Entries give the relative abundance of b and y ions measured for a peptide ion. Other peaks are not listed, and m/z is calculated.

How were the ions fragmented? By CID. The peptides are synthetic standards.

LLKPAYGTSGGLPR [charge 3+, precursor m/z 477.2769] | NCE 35
- 175.119/8 y1
- 193.132/2 y3 2+
- 221.642/5 y4 2+
- 227.175/185 b2
- 250.153/10 y5 2+
- 262.184/1 b5 2+
- 272.172/159 y2
- 293.669/273 y6 2+
- 344.193/99 y7 2+
- 355.270/82 b3
- 372.704/59 y8 2+
- 385.256/56 y3
- 422.750/251 b8 2+
- 442.277/462 y4
- 452.323/48 b4
- 454.235/24 y9 2+
- 466.266/502 b9 2+
- 494.777/207 b10 2+
- 499.299/999 y5
- 523.287/68 b11 2+
- 523.360/68 b5
- 538.280/152 y11 2+
- 579.830/64 b12 2+
- 586.331/342 y6
- 602.328/349 y12 2+
- 628.356/3 b13 2+
- 658.870/59 y13 2+
- 686.424/92 b6
- 687.378/82 y7
- 743.445/69 b7
- 744.400/51 y8
- 844.493/158 b8
- 907.463/1 y9
- 931.525/12 b9
- 988.546/1 b10
- 1045.568/2 b11

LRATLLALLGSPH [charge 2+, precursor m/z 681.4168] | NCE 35
- 253.130/329 y2
- 270.192/17 b2
- 312.179/10 y6 2+
- 340.162/26 y3
- 341.230/8 b3
- 347.698/3 y7 2+
- 370.245/15 b7 2+
- 397.183/124 y4
- 404.240/4 y8 2+
- 426.787/149 b8 2+
- 442.277/15 b4
- 483.329/29 b9 2+
- 510.267/188 y5
- 511.306/65 y10 2+
- 555.356/52 b11 2+
- 555.361/52 b5
- 603.882/23 b12 2+
- 623.351/124 y6
- 668.445/78 b6
- 694.388/70 y7
- 739.482/200 b7
- 807.472/37 y8
- 852.567/372 b8
- 920.556/16 y9
- 965.651/434 b9
- 1021.604/13 y10
- 1022.672/177 b10
- 1092.641/151 y11
- 1109.704/999 b11
- 1206.757/74 b12

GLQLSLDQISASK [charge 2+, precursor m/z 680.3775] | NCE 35
- 234.145/156 y2
- 299.171/359 b3
- 305.182/331 y3
- 317.182/2 y6 2+
- 392.214/837 y4
- 412.255/282 b4
- 431.237/11 y8 2+
- 474.753/17 y9 2+
- 499.287/333 b5
- 505.298/274 y5
- 531.295/28 y10 2+
- 595.325/591 y11 2+
- 612.372/399 b6
- 633.357/215 y6
- 651.867/121 y12 2+
- 727.398/116 b7
- 748.384/849 y7
- 855.457/175 b8
- 861.468/590 y8
- 948.500/999 y9
- 968.541/655 b9
- 1055.573/475 b10
- 1061.584/450 y10
- 1126.610/198 b11
- 1189.642/10 y11
- 1213.642/160 b12

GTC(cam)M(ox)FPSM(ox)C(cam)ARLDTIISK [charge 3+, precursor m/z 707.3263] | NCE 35
- 234.145/19 y2
- 281.184/5 y5 2+
- 319.107/17 b3
- 347.229/21 y3
- 395.239/11 y7 2+
- 460.313/15 y4
- 466.142/39 b4
- 473.290/35 y8 2+
- 508.809/28 y9 2+
- 561.361/72 y5
- 588.824/59 y10 2+
- 613.211/133 b5
- 662.342/78 y11 2+
- 666.254/71 b11 2+
- 676.388/126 y6
- 705.858/2 y12 2+
- 710.264/3 b6
- 722.796/93 b12 2+
- 754.384/999 y13 2+
- 780.309/18 b13 2+
- 789.472/41 y7
- 827.918/504 y14 2+
- 830.833/26 b14 2+
- 887.375/41 b15 2+
- 901.436/411 y15 2+
- 943.917/17 b16 2+
- 944.331/39 b8
- 945.573/24 y8
- 981.451/128 y16 2+
- 987.433/34 b17 2+
- 1016.610/32 y9
- 1104.362/4 b9
- 1175.399/3 b10
- 1176.641/6 y10
- 1410.708/1 y12
- 1444.584/1 b12
- 1507.761/1 y13
- 1654.829/1 y14

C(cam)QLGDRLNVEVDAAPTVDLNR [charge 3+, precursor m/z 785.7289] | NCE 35
- 259.140/1 y4 2+
- 289.096/17 b2
- 289.162/17 y2
- 359.198/2 y6 2+
- 365.669/3 b6 2+
- 402.181/32 b3
- 402.246/32 y3
- 407.725/130 y7 2+
- 422.211/4 b7 2+
- 443.243/26 y8 2+
- 459.202/5 b4
- 479.232/15 b8 2+
- 517.273/49 y4
- 528.766/27 b9 2+
- 536.275/5 y10 2+
- 574.229/18 b5
- 585.809/39 y11 2+
- 593.288/90 b10 2+
- 616.341/27 y5
- 642.822/110 b11 2+
- 650.331/17 y12 2+
- 699.865/32 y13 2+
- 700.335/186 b12 2+
- 717.389/48 y6
- 730.330/20 b6
- 735.854/314 b13 2+
- 771.372/817 b14 2+
- 813.428/3 y15 2+
- 814.442/999 y7
- 843.414/12 b7
- 870.423/21 b16 2+
- 885.479/159 y8
- 891.479/9 y16 2+
- 919.957/29 b17 2+
- 948.992/11 y17 2+
- 956.516/67 y9
- 957.457/43 b8
- 977.470/64 b18 2+
- 977.503/64 y18 2+
- 1034.012/23 b19 2+
- 1034.045/23 y19 2+
- 1056.526/39 b9
- 1071.543/95 y10
- 1091.034/7 b20 2+
- 1098.074/4 y20 2+
- 1170.611/32 y11
- 1185.568/22 b10
- 1284.636/7 b11
- 1299.654/15 y12
- 1398.722/2 y13
- 1399.663/7 b12
- 1470.701/15 b13
- 1541.738/69 b14

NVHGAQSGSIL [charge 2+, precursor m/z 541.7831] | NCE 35
- 214.119/10 b2
- 240.122/12 b5 2+
- 245.186/111 y2
- 304.151/1 b6 2+
- 332.218/12 y3
- 347.667/2 b7 2+
- 351.178/19 b3
- 376.178/16 b8 2+
- 389.239/24 y4
- 408.199/7 b4
- 419.694/169 b9 2+
- 476.236/999 b10 2+
- 476.271/999 y5
- 479.236/49 b5
- 604.330/32 y6
- 607.295/170 b6
- 675.367/6 y7
- 694.327/57 b7
- 732.389/15 y8
- 751.348/63 b8
- 838.380/417 b9
- 869.448/34 y9
- 951.464/128 b10
- 968.516/1 y10

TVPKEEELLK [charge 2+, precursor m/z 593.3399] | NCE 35
- 201.123/15 b2
- 260.197/3 y2
- 278.160/1 b5 2+
- 298.176/1 b3
- 316.187/1 y5 2+
- 342.682/1 b6 2+
- 373.281/9 y3
- 407.203/1 b7 2+
- 426.271/1 b4
- 444.755/9 y7 2+
- 493.282/999 y8 2+
- 502.324/9 y4
- 520.287/1 b9 2+
- 542.816/5 y9 2+
- 555.314/4 b5
- 631.366/8 y5
- 684.356/3 b6
- 760.409/39 y6
- 813.399/5 b7
- 888.504/11 y7
- 926.483/4 b8
- 985.556/150 y8
- 1039.567/8 b9

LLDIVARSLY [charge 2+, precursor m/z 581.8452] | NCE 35
- 182.081/244 y1
- 227.175/155 b2
- 295.165/83 y2
- 342.202/324 b3
- 354.706/2 y6 2+
- 382.197/87 y3
- 391.250/31 b7 2+
- 434.766/196 b8 2+
- 455.286/257 b4
- 468.761/261 y8 2+
- 491.308/699 b9 2+
- 525.303/11 y9 2+
- 538.298/275 y4
- 554.355/376 b5
- 609.336/719 y5
- 625.392/141 b6
- 708.404/688 y6
- 781.493/301 b7
- 821.488/142 y7
- 868.525/379 b8
- 936.515/547 y8
- 981.609/999 b9
- 1049.599/11 y9

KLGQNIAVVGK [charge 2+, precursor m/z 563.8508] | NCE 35
- 204.134/391 y2
- 242.186/93 b2
- 271.158/2 b5 2+
- 299.208/33 b3
- 303.203/516 y3
- 327.700/17 b6 2+
- 363.219/29 b7 2+
- 402.271/176 y4
- 412.753/44 b8 2+
- 414.751/4 y8 2+
- 427.266/33 b4
- 443.261/2 y9 2+
- 462.287/5 b9 2+
- 473.308/215 y5
- 490.798/11 b10 2+
- 499.803/70 y10 2+
- 541.309/45 b5
- 586.392/48 y6
- 654.393/137 b6
- 700.435/138 y7
- 725.430/203 b7
- 824.499/759 b8
- 828.494/50 y8
- 885.515/999 y9
- 923.567/818 b9
- 980.589/213 b10
- 998.599/799 y10

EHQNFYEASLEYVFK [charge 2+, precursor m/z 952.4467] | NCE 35
- 267.109/13 b2
- 294.181/87 y2
- 393.250/100 y3
- 395.167/103 b3
- 443.239/3 y7 2+
- 509.210/38 b4
- 510.215/15 b8 2+
- 543.279/4 y9 2+
- 556.313/299 y4
- 610.273/130 b10 2+
- 624.811/5 y10 2+
- 656.279/195 b5
- 674.794/45 b11 2+
- 685.356/205 y5
- 698.345/11 y11 2+
- 756.326/56 b12 2+
- 798.440/184 y6
- 819.342/284 b6
- 819.396/284 y13 2+
- 879.394/51 b14 2+
- 885.472/517 y7
- 956.509/200 y8
- 1019.422/168 b8
- 1085.551/599 y9
- 1106.454/72 b9
- 1219.538/63 b10
- 1248.615/999 y10
- 1348.580/143 b11
- 1395.683/309 y11
- 1509.726/462 y12
- 1511.644/113 b12
- 1610.712/145 b13
- 1637.785/420 y13
- 1757.781/54 b14

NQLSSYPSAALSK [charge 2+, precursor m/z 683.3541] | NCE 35
- 234.145/66 y2
- 243.109/289 b2
- 288.671/5 y6 2+
- 337.198/10 y7 2+
- 347.229/61 y3
- 356.193/366 b3
- 418.266/50 y4
- 443.225/123 b4
- 462.245/2 y9 2+
- 489.303/26 y5
- 505.761/35 y10 2+
- 530.257/17 b5
- 562.303/23 y11 2+
- 626.333/39 y12 2+
- 673.388/999 y7
- 693.320/45 b6
- 790.373/9 b7
- 836.451/260 y8
- 877.405/17 b8
- 923.483/378 y9
- 948.442/20 b9
- 1010.515/830 y10
- 1019.479/37 b10
- 1123.599/513 y11
- 1132.563/56 b11
- 1219.595/46 b12

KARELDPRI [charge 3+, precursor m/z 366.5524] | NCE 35
- 132.102/4 y1
- 193.132/9 y3 2+
- 200.139/1 b2
- 243.145/6 b4 2+
- 250.645/3 y4 2+
- 288.203/5 y2
- 299.687/11 b5 2+
- 357.201/525 b6 2+
- 385.256/999 y3
- 405.727/2 b7 2+
- 449.759/10 y7 2+
- 483.778/32 b8 2+
- 485.277/131 y8 2+
- 485.283/131 b4
- 500.283/7 y4
- 598.367/1 b5
- 613.367/8 y5
- 713.394/6 b6
- 742.409/1 y6